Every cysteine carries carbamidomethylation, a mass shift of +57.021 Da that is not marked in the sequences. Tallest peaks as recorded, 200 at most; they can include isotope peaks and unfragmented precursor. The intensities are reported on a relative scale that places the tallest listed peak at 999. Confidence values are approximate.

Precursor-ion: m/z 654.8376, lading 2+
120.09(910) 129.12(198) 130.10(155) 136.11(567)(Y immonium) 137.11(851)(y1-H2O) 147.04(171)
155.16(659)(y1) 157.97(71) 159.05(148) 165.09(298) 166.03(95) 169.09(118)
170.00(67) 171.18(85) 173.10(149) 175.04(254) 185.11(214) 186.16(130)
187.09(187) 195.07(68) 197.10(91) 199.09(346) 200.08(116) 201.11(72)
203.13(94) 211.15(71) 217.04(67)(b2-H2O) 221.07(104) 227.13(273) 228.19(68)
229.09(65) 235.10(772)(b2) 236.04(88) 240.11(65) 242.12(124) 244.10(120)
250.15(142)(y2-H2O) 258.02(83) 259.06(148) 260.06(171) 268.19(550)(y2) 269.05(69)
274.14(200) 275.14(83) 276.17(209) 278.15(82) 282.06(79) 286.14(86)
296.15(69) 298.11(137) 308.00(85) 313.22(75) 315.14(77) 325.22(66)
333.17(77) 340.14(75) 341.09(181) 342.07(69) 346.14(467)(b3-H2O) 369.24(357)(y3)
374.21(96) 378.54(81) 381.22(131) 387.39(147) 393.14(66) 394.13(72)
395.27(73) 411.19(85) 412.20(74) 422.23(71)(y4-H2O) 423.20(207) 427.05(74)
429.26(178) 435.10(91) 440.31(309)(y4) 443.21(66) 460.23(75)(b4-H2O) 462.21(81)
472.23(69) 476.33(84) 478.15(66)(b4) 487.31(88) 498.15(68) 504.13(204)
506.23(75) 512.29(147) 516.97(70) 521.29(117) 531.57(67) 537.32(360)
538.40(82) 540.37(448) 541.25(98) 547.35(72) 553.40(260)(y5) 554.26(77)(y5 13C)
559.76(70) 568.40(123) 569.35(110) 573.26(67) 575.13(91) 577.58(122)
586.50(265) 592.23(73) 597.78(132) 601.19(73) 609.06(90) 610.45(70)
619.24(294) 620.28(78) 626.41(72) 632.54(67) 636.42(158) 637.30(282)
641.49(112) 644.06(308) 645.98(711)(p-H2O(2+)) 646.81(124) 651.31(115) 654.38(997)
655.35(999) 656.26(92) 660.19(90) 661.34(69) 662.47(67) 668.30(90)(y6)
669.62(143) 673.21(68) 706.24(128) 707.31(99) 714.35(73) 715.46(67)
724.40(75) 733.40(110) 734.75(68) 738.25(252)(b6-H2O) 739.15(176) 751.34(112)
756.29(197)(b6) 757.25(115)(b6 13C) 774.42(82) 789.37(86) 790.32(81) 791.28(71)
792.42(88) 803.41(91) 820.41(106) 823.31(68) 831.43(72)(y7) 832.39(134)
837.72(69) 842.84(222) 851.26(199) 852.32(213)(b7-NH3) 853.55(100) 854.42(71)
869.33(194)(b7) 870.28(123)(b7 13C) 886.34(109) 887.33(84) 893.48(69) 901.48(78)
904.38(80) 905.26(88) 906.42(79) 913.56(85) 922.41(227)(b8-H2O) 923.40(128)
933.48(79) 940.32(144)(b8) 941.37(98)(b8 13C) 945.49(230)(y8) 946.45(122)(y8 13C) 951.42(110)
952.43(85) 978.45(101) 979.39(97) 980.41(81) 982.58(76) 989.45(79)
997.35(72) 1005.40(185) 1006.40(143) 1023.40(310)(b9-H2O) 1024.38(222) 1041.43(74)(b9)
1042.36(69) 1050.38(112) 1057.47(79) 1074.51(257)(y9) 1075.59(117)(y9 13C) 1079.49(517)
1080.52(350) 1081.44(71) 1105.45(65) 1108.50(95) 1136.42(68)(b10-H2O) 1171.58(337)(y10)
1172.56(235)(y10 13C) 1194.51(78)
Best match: HPENYDLATLK[Label:13C(6)15N(2)]
Probability: 0.99
PTMs: a heavy SILAC label on K11
Monoisotopic mass: 1307.6601 Da
Mass error: +0.4 ppm
Backbone bonds with an ion: 10 of 10
Observed mass: 1307.661 Da
Order not shown by the fragments: none

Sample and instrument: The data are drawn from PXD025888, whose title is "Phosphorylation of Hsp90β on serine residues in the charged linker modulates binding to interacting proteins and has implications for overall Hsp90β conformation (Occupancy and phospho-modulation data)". Source species: Homo sapiens. MS instrument: Orbitrap Fusion. Expect fragment mass errors of up to 0.5 m/z.